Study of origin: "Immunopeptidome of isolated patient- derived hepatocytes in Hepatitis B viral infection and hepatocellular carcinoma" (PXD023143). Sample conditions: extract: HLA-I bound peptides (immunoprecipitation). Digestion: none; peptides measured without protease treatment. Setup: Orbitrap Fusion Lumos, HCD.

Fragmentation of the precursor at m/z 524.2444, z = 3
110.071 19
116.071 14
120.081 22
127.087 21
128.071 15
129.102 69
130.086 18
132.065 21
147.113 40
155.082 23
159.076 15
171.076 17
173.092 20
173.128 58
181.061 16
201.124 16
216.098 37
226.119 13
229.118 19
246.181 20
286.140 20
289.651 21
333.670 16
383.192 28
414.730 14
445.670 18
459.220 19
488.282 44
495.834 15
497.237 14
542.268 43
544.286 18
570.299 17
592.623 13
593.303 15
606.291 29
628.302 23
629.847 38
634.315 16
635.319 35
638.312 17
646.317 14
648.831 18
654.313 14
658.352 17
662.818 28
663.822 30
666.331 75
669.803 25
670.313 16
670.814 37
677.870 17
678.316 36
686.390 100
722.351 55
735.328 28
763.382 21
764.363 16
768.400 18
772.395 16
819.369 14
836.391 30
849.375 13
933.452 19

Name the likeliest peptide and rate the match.
SQKDFENSM(ox)NQVK, probability 0.99

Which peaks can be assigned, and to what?
y1-H2O	129.102
y6	722.351
y4	488.282
y1	147.113
b2	216.098
y11++	678.316
y5	635.319
y7	836.391
b5	606.291
b6	735.328
y11-NH3++	669.803
immonium F	120.081
y2	246.181
b4	459.220
y1-NH3	130.086
y6-CH4SO	658.352
y7-CH4SO	772.395
y7-NH3	819.369
y11-CH4SO++	646.317
b7	849.375

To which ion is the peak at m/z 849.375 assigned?
m/z 849.375, ion b7, the first 7 residues (SQKDFEN), charge 1+.

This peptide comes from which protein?
Enoyl-CoA delta isomerase 2 (ECI2, O75521), residues 39 to 51.